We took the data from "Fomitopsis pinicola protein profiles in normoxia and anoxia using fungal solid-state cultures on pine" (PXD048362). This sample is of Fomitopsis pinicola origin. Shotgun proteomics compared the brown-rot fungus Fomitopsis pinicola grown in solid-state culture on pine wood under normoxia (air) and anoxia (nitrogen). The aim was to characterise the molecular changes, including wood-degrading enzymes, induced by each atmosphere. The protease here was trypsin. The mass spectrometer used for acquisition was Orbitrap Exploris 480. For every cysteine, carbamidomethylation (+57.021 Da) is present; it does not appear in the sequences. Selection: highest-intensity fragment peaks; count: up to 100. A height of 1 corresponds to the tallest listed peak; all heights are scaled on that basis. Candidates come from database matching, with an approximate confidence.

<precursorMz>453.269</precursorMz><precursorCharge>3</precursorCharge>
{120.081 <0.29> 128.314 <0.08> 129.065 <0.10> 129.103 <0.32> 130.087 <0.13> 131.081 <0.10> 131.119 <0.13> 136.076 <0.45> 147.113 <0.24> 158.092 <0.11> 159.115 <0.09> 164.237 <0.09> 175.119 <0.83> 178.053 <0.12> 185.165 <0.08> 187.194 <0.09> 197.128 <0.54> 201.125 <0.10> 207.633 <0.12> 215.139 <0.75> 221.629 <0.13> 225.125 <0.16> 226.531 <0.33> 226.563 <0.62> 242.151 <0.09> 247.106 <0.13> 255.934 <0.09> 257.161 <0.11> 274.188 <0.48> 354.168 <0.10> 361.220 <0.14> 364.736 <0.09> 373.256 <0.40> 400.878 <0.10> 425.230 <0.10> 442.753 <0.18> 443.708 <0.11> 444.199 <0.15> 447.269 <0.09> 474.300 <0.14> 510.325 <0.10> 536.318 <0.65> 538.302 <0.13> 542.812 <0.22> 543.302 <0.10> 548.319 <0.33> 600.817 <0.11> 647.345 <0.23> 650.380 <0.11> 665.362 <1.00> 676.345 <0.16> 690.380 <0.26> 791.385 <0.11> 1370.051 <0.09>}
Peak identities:
m/z 158.092: y1-NH3
m/z 175.119: y1
m/z 221.629: b3²⁺
m/z 257.161: y2-NH3
m/z 274.188: y2
m/z 361.220: y3
m/z 425.230: b3-NH3
m/z 442.753: b7²⁺
m/z 447.269: precursor-H2O³⁺
m/z 474.300: y4
m/z 542.812: b9²⁺
m/z 690.380: y6
Plausible peptides:
1. RRELLSELSVR | secure
Theoretical neutral mass: 1356.7837 Da | Intensity explained: 23% | Cleavages seen: 6 of 10 | Measured neutral mass: 1356.785 Da